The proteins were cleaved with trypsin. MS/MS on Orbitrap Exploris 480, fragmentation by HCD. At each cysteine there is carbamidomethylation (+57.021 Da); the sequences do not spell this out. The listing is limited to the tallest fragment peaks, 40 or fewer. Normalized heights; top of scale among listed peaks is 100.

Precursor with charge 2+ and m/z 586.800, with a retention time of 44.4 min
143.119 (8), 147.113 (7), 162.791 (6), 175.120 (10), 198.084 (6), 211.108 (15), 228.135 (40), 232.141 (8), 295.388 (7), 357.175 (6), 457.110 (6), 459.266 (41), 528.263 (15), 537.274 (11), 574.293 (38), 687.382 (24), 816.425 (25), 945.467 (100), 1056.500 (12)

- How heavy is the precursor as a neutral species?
  In daltons, 1171.585, from (m/z − 1.00728) × 2.

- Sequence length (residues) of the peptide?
  Residues: 11.

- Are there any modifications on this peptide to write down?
  No, none to report.

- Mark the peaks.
  175.120 y1 +R, 232.141 y2 +G, 459.266 y5 +GAV, 574.293 y6 +D, 687.382 y7 +I, 816.425 y8 +E, 945.467 y9 +E, 537.274 y10²⁺ +Q, 228.135 b2 +VQ, 357.175 b3 +E, 1056.500 y10-NH3, 528.263 y10-H2O²⁺, 211.108 b2-NH3

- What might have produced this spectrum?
  VQEEIDGAVGR
Probability correct: 0.99

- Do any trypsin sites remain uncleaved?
  None present.